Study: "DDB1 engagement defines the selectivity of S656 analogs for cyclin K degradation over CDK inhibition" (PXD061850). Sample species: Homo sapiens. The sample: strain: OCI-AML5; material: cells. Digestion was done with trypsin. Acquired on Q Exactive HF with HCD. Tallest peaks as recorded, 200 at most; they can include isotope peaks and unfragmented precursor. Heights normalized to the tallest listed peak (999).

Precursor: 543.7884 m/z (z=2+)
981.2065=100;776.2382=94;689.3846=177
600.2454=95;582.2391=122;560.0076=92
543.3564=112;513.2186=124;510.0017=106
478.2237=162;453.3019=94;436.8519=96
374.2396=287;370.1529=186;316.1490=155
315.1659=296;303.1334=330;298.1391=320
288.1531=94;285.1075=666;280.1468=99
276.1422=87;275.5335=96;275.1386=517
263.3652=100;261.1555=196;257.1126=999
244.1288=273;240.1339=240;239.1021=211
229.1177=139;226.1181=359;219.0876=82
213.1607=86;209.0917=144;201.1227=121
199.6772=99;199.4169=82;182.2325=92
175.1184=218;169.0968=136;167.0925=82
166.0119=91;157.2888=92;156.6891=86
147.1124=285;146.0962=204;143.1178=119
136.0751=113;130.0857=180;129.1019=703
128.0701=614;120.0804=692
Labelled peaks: 147.1124 -> y(1) | 261.1555 -> y(2) | 374.2396 -> y(3) | 689.3846 -> y(6) | 285.1075 -> b(2) | 513.2186 -> b(4) | 600.2454 -> b(5) | 129.1019 -> y(1)-H2O | 130.0857 -> y(1)-NH3 | 244.1288 -> y(2)-NH3 | 582.2391 -> b(5)-H2O | 128.0701 -> a(1) | 257.1126 -> a(2) | 298.1391 -> internal IDS-H2O | 316.1490 -> internal IDS
Top candidate: [Delta:H(2)C(2)]-EEIDSILNK
Estimated confidence: strong
Mods: an acetaldehyde adduct on the N-terminus
Calculated monoisotopic mass: 1085.5605 Da
Intensity explained: 46%
From protein: Spermine synthase (SMS, P52788)
Location: 84-92
Protein's organism: Homo sapiens
Stretches of unproven order: E1-E2